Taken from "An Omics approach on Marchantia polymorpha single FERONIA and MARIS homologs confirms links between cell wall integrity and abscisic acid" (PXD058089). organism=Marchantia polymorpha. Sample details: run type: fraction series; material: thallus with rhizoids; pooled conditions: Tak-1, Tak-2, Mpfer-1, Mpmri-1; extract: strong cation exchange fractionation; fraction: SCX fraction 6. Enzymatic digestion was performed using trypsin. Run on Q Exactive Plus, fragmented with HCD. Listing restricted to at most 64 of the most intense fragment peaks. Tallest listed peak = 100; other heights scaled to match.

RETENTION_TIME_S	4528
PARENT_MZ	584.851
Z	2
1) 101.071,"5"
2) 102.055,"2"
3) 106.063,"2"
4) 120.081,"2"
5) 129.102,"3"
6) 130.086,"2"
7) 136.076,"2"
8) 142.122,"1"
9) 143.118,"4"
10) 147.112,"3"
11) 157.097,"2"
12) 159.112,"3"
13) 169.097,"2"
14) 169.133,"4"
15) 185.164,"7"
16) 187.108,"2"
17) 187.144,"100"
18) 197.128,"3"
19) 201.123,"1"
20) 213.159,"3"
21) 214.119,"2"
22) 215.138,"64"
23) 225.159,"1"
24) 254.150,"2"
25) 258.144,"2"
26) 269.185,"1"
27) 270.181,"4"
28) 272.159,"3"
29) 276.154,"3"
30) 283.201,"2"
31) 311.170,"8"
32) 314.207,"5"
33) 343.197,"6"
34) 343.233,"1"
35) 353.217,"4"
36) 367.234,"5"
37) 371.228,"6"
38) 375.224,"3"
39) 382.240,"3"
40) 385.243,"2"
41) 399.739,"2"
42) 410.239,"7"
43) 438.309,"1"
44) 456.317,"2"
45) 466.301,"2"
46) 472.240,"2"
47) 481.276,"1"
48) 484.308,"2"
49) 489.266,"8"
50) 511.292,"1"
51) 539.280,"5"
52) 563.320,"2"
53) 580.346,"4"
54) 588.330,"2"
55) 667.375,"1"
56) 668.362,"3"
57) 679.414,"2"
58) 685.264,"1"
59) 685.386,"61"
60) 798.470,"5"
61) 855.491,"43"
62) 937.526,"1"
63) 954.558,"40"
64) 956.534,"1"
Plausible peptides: {"TLVGLPVNVEK": "99%"}
Mods: none
Elemental formula: C53H93N13O16
Share of listed intensity explained: 88%
Backbone bonds with an ion: 9 of 10
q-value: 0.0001
Organism: Marchantia polymorpha
Observed mass: 1167.687 Da
Stretches of unproven order: T1-L2
Peak annotations:
102.055 → immonium E
129.102 → y1-H2O
130.086 → y1-NH3
147.112 → y1
157.097 → VG internal
185.164 → LV-CO internal
187.144 → a2
197.128 → b2-H2O
213.159 → LV internal
214.119 → VN internal
215.138 → b2
258.144 → y2-H2O
270.181 → LVG internal
276.154 → y2
311.170 → PVN internal
314.207 → b3
343.197 → y6++
343.233 → a4
353.217 → b4-H2O
367.234 → VGLP internal
371.228 → b4
375.224 → y3
399.739 → y7++
410.239 → PVNV internal
456.317 → a5
466.301 → b5-H2O
472.240 → y4-NH3
484.308 → b5
489.266 → y4
539.280 → PVNVE internal
588.330 → y5
667.375 → y6-H2O
668.362 → y6-NH3
685.386 → y6
798.470 → y7
855.491 → y8
937.526 → y9-NH3
954.558 → y9